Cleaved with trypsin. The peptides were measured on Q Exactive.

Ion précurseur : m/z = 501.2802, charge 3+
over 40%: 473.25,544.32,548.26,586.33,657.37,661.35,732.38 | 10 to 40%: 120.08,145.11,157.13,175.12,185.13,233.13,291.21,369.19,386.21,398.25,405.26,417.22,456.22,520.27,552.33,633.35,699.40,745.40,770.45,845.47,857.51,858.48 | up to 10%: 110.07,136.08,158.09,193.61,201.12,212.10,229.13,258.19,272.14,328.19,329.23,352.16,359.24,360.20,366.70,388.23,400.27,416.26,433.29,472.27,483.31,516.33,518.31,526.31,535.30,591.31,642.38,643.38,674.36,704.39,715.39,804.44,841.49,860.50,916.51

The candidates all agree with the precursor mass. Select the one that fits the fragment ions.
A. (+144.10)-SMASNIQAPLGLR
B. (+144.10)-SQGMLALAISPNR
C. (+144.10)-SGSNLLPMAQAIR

Best fit: B

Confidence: 0.99
Identified fragments: y1 175.12; y3 386.21; y3 2+ 193.61; y4 473.25; y5 586.33; y6 657.37; y7 770.45; y8 841.49; b2 360.20; b3 417.22; b4 548.26; b5 661.35; b6 732.38; b7 845.47; b8 916.51; y1-NH3 158.09; y2-NH3 272.14; y3-NH3 369.19; y4-NH3 456.22; a4 520.27; a5 633.35; a6 704.39; int. LA-CO 157.13; int. LA 185.13; int. IS 201.12; int. PN 212.10; intact tag 145.11